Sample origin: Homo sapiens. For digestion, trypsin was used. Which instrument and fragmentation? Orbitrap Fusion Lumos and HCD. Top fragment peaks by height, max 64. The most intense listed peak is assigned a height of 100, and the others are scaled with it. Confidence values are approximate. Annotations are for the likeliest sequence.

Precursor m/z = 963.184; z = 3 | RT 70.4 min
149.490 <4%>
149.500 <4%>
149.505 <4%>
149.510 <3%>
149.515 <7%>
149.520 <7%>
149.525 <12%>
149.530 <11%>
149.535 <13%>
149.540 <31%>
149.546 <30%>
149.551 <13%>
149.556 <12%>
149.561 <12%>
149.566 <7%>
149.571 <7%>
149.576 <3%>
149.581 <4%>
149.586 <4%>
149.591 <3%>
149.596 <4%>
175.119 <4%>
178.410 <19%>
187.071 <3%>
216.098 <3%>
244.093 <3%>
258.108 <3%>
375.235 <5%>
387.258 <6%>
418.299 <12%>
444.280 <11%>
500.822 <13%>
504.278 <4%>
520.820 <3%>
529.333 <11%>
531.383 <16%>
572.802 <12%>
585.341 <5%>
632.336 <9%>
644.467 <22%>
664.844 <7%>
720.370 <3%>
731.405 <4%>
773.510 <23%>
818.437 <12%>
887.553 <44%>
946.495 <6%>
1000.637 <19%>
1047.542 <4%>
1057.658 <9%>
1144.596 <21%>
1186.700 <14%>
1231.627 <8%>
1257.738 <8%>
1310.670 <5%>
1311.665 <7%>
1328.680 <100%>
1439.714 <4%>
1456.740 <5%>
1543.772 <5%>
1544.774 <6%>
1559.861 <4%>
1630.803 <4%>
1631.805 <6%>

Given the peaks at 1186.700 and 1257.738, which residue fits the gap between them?
The spacing of 71.038 matches alanine (A), whose residue mass is 71.037.

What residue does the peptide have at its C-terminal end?
That is arginine (R).

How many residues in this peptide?
24 residues long.

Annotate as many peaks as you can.
175.12 = y1+; 375.24 = y3+; 504.28 = y4+; 632.34 = y5+; 731.41 = y6+; 818.44 = y7+; 946.50 = y8+; 1047.54 = y9+; 1144.60 = y10+; 572.80 = y10++; 1231.63 = y11+; 1328.68 = y12+; 664.84 = y12++; 1456.74 = y13+; 1543.77 = y14+; 1630.80 = y15+; 418.30 = b1+; 531.38 = b2+; 644.47 = b3+; 773.51 = b4+; 887.55 = b5+; 1000.64 = b6+; 1057.66 = b7+; 1186.70 = b8+; 1257.74 = b9+; 1559.86 = b12+; 1310.67 = y12-H2O+; 1311.67 = y12-NH3+; 1439.71 = y13-NH3+; 187.07 = GE internal; 216.10 = SQ internal; 244.09 = EN internal; 258.11 = QE internal; 1544.77 = y14+ isotope; 1631.81 = y15+ isotope

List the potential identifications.
[+304.2071]-ILLENLGEASSQPSPTQSVQETVR (prob. 0.99)

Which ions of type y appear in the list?
y1, y3, y4, y5, y6, y7, y8, y9, y10, y11, y12, y13, y14 and y15.